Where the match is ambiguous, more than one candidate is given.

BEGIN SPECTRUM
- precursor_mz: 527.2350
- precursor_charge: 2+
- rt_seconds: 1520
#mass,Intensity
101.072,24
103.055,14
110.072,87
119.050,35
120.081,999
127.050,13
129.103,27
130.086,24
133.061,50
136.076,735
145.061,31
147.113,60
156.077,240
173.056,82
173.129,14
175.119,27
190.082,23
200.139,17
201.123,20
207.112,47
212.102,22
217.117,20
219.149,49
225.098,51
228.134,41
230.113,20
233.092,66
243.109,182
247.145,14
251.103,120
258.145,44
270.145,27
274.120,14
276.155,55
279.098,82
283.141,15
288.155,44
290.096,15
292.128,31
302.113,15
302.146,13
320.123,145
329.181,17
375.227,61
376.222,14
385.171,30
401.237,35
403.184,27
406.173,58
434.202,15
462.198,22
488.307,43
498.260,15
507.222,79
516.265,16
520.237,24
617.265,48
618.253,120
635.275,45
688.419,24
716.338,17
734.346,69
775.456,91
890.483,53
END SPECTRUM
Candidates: {"DGFVQTYSH": "99%"}
Monoisotopic mass: 1052.4563 Da; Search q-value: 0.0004; Measured neutral mass: 1052.455 Da; Peptide ends: one end was not made by the enzyme; Residues the ladder does not order: D1-G2
Peak assignments:
  156.08 y1
  243.11 y2
  406.17 y3
  507.22 y4
  635.28 y5
  734.35 y6
  173.06 b2
  320.12 b3
  225.10 y2-H2O
  617.27 y5-H2O
  618.25 y5-NH3
  716.34 y6-H2O
  302.11 b3-H2O
  145.06 a2
  292.13 a3
  200.14 int VQ-CO
  212.10 int QT-H2O
  219.15 int FV-CO
  228.13 int VQ
  230.11 int QT
  233.09 int YS-H2O
  247.15 int FV
  251.10 int YS
  329.18 int VQT
  101.07 Q immonium
  110.07 H immonium
  120.08 F immonium
  136.08 Y immonium

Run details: Protease: trypsin. Fragmentation: HCD; instrument: Q Exactive HF.